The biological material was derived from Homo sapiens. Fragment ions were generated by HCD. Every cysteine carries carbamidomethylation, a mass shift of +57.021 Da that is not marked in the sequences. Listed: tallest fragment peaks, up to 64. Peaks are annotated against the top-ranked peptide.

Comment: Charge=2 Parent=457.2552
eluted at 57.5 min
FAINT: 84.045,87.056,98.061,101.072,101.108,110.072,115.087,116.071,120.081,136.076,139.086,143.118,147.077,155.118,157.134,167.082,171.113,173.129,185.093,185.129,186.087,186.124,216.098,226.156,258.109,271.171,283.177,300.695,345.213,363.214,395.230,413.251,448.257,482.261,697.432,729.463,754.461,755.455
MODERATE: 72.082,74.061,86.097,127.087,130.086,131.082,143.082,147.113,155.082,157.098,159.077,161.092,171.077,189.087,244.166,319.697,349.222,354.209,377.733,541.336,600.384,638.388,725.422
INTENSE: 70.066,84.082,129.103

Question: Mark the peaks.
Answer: Imm-K-NH3 at 84.08; y1-H2O at 129.10; Imm-P at 70.07; y6++ at 319.70; a1 at 74.06; y6 at 638.39; a2 at 161.09; y5 at 541.34; y7-H2O++ at 354.21; y7 at 725.42; b2 at 189.09; b2-H2O at 171.08; y1 at 147.11; Imm-V at 72.08; y2 at 244.17; y1-NH3 at 130.09; internal SP-CO at 157.10; b3-H2O at 258.11; internal SP at 185.09; internal SP-H2O at 167.08; y3 at 345.21; internal PPVT at 395.23; Imm-K at 101.11; y2-H2O at 226.16; y7++ at 363.21; y5++ at 271.17

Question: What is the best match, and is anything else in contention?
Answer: TSSPPVTPK
Certainty: very strong, 99%

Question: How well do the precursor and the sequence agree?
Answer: The computed m/z is 457.2531; the error is therefore +4.6 ppm.